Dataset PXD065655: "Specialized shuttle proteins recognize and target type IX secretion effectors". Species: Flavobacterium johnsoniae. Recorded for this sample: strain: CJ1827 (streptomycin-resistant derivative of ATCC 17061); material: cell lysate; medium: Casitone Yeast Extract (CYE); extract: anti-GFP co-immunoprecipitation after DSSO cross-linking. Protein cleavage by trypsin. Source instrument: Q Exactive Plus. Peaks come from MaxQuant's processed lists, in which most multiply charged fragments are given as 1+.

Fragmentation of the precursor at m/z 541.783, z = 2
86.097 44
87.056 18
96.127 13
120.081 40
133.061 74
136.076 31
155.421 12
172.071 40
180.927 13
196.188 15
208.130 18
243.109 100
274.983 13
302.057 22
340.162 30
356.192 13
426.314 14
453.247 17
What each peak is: imm. L/I (86.10) | imm. N (87.06) | y1 (133.06) | b2 (172.07) | b3 (243.11) | PAGGG internal (340.16) | b4 (356.19) | b5 (453.25)
Peptide: GNALPAGGGIAAN 80%; else another sequence or form 20%
Neutral mass: 1081.551 Da